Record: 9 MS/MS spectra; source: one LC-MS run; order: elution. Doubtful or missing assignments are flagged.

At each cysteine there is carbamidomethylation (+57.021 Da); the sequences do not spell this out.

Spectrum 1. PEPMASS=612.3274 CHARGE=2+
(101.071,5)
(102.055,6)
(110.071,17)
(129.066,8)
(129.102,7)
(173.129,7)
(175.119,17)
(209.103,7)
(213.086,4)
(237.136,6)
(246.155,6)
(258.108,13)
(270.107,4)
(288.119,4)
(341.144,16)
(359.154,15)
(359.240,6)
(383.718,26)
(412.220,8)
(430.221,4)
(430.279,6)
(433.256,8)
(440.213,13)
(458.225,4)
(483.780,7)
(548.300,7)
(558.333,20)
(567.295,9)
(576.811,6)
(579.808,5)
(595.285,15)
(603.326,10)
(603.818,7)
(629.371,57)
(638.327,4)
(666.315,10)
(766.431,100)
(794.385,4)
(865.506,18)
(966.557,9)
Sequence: AGETVHAQALAR
Reliability: near certain
Identified fragments:
  101.071 a2
  102.055 imm. E
  110.071 imm. H
  129.066 b2
  175.119 y1
  209.103 int HA
  237.136 int VH
  246.155 y2
  258.108 b3
  270.107 int GET-H2O
  288.119 int GET
  341.144 b4-H2O
  359.154 b4
  359.240 y3
  383.718 y7^2
  430.279 y4
  433.256 y8^2
  440.213 b5-H2O
  458.225 b5
  483.780 y9^2
  548.300 y10^2
  558.333 y5
  576.811 y11^2
  595.285 b6
  603.326 precursor-H2O^2
  603.818 precursor-NH3^2
  629.371 y6
  638.327 a7
  666.315 b7
  766.431 y7
  794.385 b8
  865.506 y8
  966.557 y9

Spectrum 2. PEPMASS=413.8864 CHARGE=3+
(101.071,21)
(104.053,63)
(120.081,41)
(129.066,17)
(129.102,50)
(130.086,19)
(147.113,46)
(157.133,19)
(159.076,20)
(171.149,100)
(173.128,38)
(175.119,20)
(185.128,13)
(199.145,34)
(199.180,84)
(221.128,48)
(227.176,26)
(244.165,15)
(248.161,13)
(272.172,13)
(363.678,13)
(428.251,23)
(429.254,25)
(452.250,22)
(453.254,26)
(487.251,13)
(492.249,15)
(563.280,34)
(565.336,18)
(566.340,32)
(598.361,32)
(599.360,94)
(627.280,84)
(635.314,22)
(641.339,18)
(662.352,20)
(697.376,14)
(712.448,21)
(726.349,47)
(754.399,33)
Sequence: TVRYDIDMVK
Reliability: very likely
Identified fragments:
  104.053 imm. M
  129.102 y1-H2O
  130.086 y1-NH3
  147.113 y1
  173.128 a2
  492.249 y4
  635.314 b5

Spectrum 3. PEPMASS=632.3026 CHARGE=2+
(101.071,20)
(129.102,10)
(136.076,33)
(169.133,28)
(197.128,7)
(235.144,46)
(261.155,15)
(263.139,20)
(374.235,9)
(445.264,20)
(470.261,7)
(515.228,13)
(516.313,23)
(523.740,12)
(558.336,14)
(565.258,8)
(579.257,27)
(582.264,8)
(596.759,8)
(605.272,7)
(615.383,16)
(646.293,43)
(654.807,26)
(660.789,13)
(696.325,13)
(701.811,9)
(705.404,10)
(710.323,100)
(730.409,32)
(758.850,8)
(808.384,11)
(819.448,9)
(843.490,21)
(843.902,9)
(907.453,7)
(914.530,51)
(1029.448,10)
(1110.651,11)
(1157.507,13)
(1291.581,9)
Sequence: EGEENFLAQAR
Reliability: very likely
Identified fragments:
  101.071 imm. Q
  558.336 y5
  705.404 y6
  819.448 y7
Likely interfering peptide: VYAGSNHPHEAQQPVALDVAALNK, charge 4, m/z 633.08; its peaks: y2 261.155, b2 263.139, y5 516.313, y6 615.383, y7 730.409, y8 843.490, y9 914.530, y11 1110.651, b12 1291.581

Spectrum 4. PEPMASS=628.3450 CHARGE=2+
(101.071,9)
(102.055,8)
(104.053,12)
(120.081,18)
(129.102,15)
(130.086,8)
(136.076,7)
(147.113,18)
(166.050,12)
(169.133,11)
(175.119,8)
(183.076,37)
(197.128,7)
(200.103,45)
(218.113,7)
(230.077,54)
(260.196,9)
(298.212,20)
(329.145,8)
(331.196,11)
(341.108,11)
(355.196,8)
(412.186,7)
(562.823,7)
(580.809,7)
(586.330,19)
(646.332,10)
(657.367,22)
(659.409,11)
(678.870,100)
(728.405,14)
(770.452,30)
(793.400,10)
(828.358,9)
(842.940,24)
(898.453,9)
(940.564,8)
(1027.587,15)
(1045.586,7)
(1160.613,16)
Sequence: MPSGIIAPAATAR
Reliability: near certain
Identified fragments:
  104.053 imm. M
  175.119 y1
  562.823 y12^2
  586.330 y6
  657.367 y7
  770.452 y8
  940.564 y10
  1027.587 y11

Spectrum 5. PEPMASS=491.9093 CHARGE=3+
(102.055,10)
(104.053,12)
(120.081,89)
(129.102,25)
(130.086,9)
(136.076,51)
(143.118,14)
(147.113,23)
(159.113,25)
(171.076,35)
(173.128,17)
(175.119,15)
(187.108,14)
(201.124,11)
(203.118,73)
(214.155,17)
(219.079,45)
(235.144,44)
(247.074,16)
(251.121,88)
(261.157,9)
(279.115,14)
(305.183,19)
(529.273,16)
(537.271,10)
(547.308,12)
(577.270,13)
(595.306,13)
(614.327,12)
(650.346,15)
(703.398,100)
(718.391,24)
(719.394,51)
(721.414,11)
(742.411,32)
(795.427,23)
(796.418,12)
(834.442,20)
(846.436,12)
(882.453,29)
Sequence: DMVQNHVLGDFAK
Reliability: very likely
Identified fragments:
  104.053 imm. M
  120.081 imm. F
  129.102 y1-H2O
  130.086 y1-NH3
  147.113 y1
  201.124 y2-NH3
  219.079 a2
  247.074 b2
  537.271 y5
  614.327 y11^2
  650.346 y6

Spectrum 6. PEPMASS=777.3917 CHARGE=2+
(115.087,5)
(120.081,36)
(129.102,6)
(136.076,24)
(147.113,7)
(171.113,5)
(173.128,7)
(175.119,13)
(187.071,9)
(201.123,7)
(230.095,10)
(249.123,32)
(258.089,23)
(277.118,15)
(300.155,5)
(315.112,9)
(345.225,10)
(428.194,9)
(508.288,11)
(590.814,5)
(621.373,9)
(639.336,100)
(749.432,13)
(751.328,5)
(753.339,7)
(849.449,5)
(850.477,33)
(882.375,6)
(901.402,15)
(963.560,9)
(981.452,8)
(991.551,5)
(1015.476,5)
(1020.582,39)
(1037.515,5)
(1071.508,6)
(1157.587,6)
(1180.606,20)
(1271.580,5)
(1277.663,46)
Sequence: FEPCGLTQLYGLR
Reliability: near certain
Identified fragments:
  120.081 imm. F
  136.076 imm. Y
  171.113 int GL
  175.119 y1
  230.095 int PC-CO
  249.123 a2
  258.089 int PC
  277.118 b2
  315.112 int PCG
  345.225 y3
  428.194 int PCGL
  508.288 y4
  590.814 y10^2
  621.373 y5
  639.336 y11^2
  749.432 y6
  850.477 y7
  963.560 y8
  1020.582 y9
  1180.606 y10
  1277.663 y11

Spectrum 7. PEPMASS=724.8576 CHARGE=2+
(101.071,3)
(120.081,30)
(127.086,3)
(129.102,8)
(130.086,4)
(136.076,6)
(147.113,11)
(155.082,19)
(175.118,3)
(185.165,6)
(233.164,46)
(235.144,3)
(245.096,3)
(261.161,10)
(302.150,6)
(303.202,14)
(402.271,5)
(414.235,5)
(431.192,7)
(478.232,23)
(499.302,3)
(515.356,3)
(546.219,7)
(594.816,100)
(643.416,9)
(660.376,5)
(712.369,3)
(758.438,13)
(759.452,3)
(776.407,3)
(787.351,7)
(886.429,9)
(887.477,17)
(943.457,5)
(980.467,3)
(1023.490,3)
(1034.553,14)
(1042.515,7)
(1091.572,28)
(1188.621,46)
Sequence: no confident match
Part of the spectrum fits: FIPGFEDQLVGVK, charge 2, m/z 724.89; its peaks: y1 147.113, b2 261.161, y3 303.202, y4 402.271, y5 515.356, y6 643.416, y7 758.438, y9 1034.553, y10 1091.572, y11 1188.621

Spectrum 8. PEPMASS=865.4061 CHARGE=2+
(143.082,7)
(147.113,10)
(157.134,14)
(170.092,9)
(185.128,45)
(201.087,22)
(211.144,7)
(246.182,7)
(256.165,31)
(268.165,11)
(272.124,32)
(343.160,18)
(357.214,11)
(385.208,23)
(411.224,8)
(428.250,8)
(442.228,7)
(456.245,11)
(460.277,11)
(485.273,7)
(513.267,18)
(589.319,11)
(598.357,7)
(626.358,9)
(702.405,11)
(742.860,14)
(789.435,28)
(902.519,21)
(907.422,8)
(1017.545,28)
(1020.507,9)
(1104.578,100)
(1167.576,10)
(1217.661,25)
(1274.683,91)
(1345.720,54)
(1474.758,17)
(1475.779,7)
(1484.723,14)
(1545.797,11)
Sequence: NMPGYFLNDFGVAER
Reliability: very likely
Identified fragments:
  742.860 y13^2
  907.422 y8
  1020.507 y9
  1167.576 y10
  1484.723 y13
Likely interfering peptide: LAAEAGLSDLSLEDVVK, charge 2, m/z 865.46; its peaks: y1 147.113, b2 185.128, y2 246.182, b3 256.165, b4 385.208, b5 456.245, y4 460.277, b6 513.267, y5 589.319, y6 702.405, y7 789.435, y8 902.519, y9 1017.545, y10 1104.578, y11 1217.661, y12 1274.683, y13 1345.720, y14 1474.758, y15 1545.797

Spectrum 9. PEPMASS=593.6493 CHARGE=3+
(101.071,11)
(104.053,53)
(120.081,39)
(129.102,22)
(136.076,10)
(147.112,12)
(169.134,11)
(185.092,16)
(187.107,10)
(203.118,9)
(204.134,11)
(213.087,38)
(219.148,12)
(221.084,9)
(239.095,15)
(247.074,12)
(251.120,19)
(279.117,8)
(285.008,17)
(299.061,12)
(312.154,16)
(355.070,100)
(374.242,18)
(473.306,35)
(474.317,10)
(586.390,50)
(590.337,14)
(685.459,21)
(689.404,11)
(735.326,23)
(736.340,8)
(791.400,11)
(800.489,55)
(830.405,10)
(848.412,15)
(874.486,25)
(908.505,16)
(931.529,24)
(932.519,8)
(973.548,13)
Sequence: VFQTGSDIMDVLVNLK
Reliability: near certain
Identified fragments:
  101.071 imm. Q
  104.053 imm. M
  120.081 imm. F
  129.102 y1-H2O
  147.112 y1
  219.148 a2
  247.074 int MD
  374.242 y3
  473.306 y4
  586.390 y5
  685.459 y6
  735.326 b7
  800.489 y7
  830.405 b8-H2O
  848.412 b8
  931.529 y8

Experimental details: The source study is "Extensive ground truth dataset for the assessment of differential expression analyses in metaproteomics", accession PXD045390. enzyme=trypsin. The measurements used Orbitrap Exploris 480 as the mass spectrometer and HCD for fragmentation.